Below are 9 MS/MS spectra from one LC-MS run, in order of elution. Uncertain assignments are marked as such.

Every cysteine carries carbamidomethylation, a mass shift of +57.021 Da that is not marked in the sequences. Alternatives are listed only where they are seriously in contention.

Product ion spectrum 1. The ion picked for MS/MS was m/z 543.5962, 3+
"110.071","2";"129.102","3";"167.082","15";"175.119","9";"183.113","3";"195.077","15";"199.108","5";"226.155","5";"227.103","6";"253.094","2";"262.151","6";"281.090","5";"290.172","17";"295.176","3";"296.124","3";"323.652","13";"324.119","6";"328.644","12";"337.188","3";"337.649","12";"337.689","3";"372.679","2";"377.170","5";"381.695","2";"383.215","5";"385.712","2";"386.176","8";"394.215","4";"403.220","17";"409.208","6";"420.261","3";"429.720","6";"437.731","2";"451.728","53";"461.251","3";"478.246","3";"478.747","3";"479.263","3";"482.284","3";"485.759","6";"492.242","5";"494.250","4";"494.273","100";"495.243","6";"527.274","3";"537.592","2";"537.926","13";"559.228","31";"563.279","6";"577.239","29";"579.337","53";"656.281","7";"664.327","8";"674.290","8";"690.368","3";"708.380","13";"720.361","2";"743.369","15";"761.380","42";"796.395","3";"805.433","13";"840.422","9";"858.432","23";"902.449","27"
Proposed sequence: KPS[+79.9663]PSPPPPTATESR
How sure: 95%
Elemental formula: C67H110N19O26P; Theoretical neutral mass: 1627.7607 Da; Bonds covered: 10 of 14; Order not shown by the fragments: K1-P2, S3-S5, T12-E13
Fragment annotation: 761.380 is y7 | 559.228 is b5-H2O | 577.239 is b5 | 858.432 is y8 | 743.369 is y7-H2O | 337.649 is b6 2+ | 328.644 is b6-H2O 2+ | 840.422 is y8-H2O | 175.119 is y1 | 386.176 is b7 2+ | 664.327 is y6 | 674.290 is b6 | 656.281 is b6-H2O | 429.720 is y8 2+ | 563.279 is y5 | 262.151 is y2 | 492.242 is y4 | 377.170 is b7-H2O 2+ | 226.155 is b2 | 479.263 is b5-H3PO4 | 478.747 is y9 2+ iso1 | 295.176 is b3-H3PO4 | 478.246 is y9 2+ | 337.188 is b7-H3PO4 2+ | 537.592 is parent-H2O 3+ | 385.712 is b8-H3PO4 2+ | 372.679 is y7-NH3 2+

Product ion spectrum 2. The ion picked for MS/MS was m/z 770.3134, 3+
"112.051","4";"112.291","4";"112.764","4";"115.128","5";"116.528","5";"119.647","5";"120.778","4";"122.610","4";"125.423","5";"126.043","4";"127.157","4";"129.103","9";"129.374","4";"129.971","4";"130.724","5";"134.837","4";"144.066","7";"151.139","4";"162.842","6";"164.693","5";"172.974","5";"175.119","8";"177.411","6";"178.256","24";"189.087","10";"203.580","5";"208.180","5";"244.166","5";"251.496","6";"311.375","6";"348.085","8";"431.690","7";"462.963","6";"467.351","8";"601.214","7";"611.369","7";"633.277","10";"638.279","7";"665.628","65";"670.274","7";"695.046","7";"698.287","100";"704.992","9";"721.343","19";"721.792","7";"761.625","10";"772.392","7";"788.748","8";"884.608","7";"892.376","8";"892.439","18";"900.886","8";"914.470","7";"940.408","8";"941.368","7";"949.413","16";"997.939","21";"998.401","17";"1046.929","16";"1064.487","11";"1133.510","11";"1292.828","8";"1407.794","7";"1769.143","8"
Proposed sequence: DTPPQGEESHS[+79.9663]GDGSTLETER
How sure: 75%
Alternative assignments: DTPPQGEES[+79.9663]HSGDGSTLETER 15%
Fragment annotation (top candidate): 698.287 is y19 3+ | 997.939 is y19-H3PO4 2+ | 892.439 is y8 | 998.401 is y18 2+ | 949.413 is y18-H3PO4 2+ | 1046.929 is y19 2+ | 1064.487 is y10 | 1133.510 is y11-H3PO4 | 189.087 is a2 | 175.119 is y1 | 900.886 is y17-H3PO4 2+ | 638.279 is int(PPQGEE)

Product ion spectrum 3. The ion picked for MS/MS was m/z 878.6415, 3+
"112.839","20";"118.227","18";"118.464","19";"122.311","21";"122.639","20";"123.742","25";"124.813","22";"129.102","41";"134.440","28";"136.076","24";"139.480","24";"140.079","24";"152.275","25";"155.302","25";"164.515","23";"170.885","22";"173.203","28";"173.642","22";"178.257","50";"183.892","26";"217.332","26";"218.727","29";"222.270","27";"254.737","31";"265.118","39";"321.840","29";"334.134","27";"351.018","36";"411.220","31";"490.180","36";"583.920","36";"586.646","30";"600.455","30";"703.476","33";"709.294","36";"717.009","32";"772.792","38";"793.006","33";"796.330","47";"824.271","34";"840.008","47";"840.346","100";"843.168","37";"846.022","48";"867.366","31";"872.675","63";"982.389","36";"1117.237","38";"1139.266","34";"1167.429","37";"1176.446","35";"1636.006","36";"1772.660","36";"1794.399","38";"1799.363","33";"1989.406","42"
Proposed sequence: YES[+79.9663]YGMHSDDDANSDASSACSER
How sure: 25%
Alternative assignments: YESY[+79.9663]GMHSDDDANSDASSACSER 15%; YESYGMHS[+79.9663]DDDANSDASSACSER 10%; YESYGMHSDDDANS[+79.9663]DASSACSER 5%
Fragment annotation (top candidate): 796.330 is y7 | 265.118 is a2 | 982.389 is y9 | 709.294 is y6 | 867.366 is y8 | 136.076 is immonium Y

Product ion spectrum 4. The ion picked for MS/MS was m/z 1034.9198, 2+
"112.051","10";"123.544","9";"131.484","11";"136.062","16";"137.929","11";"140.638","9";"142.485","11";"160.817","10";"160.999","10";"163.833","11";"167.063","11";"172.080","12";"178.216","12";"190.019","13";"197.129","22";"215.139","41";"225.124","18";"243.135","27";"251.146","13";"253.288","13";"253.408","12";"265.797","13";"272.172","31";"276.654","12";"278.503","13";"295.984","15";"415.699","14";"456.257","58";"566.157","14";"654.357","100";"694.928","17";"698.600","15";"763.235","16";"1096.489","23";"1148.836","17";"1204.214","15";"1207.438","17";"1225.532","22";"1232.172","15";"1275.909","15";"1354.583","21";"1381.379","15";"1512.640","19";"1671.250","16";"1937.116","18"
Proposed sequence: ELESGTEES[+79.9663]DEEPTPSPR
How sure: 90%
Elemental formula: C80H126N21O41P; Theoretical neutral mass: 2067.8158 Da; Bonds covered: 4 of 17; Order not shown by the fragments: E1-L2, E3-E12, P13-T14, P15-S16, P17-R18
Fragment annotation: 654.357 is y6 | 456.257 is y4 | 215.139 is a2 | 272.172 is y2 | 243.135 is b2 | 1096.489 is y10-H3PO4 | 1225.532 is y11-H3PO4 | 1354.583 is y12-H3PO4 | 1512.640 is y14-H3PO4 | 225.124 is b2-H2O

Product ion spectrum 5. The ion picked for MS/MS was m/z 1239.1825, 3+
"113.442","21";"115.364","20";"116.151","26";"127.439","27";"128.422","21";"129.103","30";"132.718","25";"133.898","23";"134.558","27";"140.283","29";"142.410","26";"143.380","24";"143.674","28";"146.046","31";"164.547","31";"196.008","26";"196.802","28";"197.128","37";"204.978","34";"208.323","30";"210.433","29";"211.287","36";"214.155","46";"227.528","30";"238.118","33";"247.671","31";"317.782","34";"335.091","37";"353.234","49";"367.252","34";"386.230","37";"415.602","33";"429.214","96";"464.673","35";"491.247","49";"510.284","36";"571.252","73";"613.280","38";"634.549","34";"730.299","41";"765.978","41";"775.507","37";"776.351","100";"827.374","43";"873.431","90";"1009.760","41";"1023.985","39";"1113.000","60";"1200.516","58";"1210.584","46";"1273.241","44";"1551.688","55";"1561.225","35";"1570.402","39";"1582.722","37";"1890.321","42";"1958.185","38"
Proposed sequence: QISY[+79.9663]NCSDLDQSNVTEETPEGEEHPVADTENK
How sure: 35%
Alternative assignments: QIS[+79.9663]YNCSDLDQSNVTEETPEGEEHPVADTENK 10%; QISYNCS[+79.9663]DLDQSNVTEETPEGEEHPVADTENK 5%
Fragment annotation (top candidate): 776.351 is y14 2+ | 873.431 is y8 | 1113.000 is y20 2+ | 1551.688 is y14 | 491.247 is y4 | 214.155 is a2 | 129.103 is y1-H2O

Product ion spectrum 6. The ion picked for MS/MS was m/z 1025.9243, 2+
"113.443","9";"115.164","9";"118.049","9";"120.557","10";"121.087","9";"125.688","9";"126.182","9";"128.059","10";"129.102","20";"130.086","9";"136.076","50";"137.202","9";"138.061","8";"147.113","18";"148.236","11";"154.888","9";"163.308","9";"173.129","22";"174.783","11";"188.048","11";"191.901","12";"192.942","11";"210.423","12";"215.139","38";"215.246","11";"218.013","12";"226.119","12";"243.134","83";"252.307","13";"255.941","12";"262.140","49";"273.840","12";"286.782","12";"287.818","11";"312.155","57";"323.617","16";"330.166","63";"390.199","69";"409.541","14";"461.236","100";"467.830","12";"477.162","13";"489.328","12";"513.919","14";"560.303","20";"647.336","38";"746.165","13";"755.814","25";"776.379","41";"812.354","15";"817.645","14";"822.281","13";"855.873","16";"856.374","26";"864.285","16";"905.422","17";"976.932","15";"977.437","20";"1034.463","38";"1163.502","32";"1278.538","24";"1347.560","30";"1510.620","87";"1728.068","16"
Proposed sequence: LESLYS[+79.9663]DEEEESVAGADK
How sure: 99%
Elemental formula: C82H128N19O40P; Theoretical neutral mass: 2049.8304 Da; Bonds covered: 13 of 17; Order not shown by the fragments: L1-E2, L4-S6, G15-A16
Fragment annotation: 461.236 is y5 | 1510.620 is y14-H3PO4 | 243.134 is b2 | 390.199 is y4 | 330.166 is b3 | 312.155 is b3-H2O | 136.076 is immonium Y | 262.140 is y2 | 776.379 is y8 | 215.139 is a2 | 1034.463 is y10 | 647.336 is y7 | 1163.502 is y11 | 1347.560 is y13-H3PO4 | 856.374 is y16-H3PO4 2+ iso1 | 755.814 is y14-H3PO4 2+ | 1278.538 is y12 | 560.303 is y6 | 129.102 is y1-H2O | 977.437 is parent-H3PO4 2+ iso1 | 147.113 is y1 | 905.422 is y9 | 855.873 is y16-H3PO4 2+ | 812.354 is y15-H3PO4 2+ | 976.932 is parent-H3PO4 2+ | 130.086 is y1-NH3

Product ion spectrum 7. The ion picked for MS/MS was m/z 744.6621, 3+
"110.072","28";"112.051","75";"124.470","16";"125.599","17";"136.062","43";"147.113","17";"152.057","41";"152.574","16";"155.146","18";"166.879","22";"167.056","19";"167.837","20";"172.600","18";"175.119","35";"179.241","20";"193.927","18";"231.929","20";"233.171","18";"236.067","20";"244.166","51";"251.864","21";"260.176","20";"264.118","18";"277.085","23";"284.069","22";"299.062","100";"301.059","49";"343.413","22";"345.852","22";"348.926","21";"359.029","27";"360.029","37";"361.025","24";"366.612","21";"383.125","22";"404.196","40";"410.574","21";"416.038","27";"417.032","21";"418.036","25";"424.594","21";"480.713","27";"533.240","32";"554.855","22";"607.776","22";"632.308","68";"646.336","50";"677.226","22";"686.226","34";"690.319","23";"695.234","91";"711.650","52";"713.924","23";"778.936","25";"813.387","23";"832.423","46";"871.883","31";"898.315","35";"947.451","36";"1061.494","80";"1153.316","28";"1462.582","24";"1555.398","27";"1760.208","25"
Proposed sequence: ATS[+79.9663]PKS[+79.9663]PSAALNDSLVECPK
How sure: 55%
Alternative assignments: AT[+79.9663]S[+79.9663]PKSPSAALNDSLVECPK 10%; AT[+79.9663]SPKS[+79.9663]PSAALNDSLVECPK 10%; ATS[+79.9663]PKSPS[+79.9663]AALNDSLVECPK 5%
Fragment annotation (top candidate): 1061.494 is y9 | 632.308 is y5 | 244.166 is y2 | 832.423 is y7 | 404.196 is y3 | 947.451 is y8 | 898.315 is b8-H2O | 533.240 is y4 | 480.713 is b10-H3PO4 2+ | 147.113 is y1

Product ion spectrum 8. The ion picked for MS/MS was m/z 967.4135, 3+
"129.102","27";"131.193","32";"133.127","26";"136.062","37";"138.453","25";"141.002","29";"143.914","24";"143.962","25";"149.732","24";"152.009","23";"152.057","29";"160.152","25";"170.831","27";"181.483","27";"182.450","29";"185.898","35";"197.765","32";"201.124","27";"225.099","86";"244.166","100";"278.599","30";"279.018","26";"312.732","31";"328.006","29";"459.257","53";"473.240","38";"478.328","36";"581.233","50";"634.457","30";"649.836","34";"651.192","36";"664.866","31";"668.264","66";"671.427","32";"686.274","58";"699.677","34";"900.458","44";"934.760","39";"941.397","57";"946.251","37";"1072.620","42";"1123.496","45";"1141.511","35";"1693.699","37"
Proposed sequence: SHSESASPSALSSS[+79.9663]PNNLS[+79.9663]PTGWSQPK
How sure: 70%
Alternative assignments: SHSESASPSALSS[+79.9663]SPNNLS[+79.9663]PTGWSQPK 15%
Fragment annotation (top candidate): 244.166 is y2 | 225.099 is b2 | 668.264 is b7-H2O | 686.274 is b7 | 941.397 is b10 | 459.257 is y4 | 581.233 is b6-H2O | 1123.496 is b12-H2O | 900.458 is y8 | 1141.511 is b12 | 129.102 is y1-H2O

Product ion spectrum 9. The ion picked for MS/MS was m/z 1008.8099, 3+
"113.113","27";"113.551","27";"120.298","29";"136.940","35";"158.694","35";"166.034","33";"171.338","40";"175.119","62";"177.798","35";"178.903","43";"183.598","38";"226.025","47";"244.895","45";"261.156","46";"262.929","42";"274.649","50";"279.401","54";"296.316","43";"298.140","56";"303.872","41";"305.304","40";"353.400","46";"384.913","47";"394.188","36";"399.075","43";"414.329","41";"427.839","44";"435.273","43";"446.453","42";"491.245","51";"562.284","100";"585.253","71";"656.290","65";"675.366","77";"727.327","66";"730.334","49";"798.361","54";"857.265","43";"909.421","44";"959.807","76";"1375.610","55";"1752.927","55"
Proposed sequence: APEASEAAATQASPTTQLS[+79.9663]ETQVLATENK
How sure: 40%
Alternative assignments: APEASEAAATQAS[+79.9663]PTTQLSETQVLATENK 25%; APEASEAAATQASPTTQLSET[+79.9663]QVLATENK 15%
Fragment annotation (top candidate): 562.284 is y5 | 675.366 is y6 | 585.253 is b6 | 727.327 is b8 | 656.290 is b7 | 298.140 is b3 | 798.361 is b9 | 491.245 is y4 | 261.156 is y2

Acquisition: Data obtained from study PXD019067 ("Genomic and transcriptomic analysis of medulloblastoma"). Sample source (organism): Mus musculus. Experimental condition: material: cerebellar neural progenitor cells (primary culture); extract: phosphopeptides. Proteolysis: trypsin. Source instrument: LTQ Orbitrap Elite.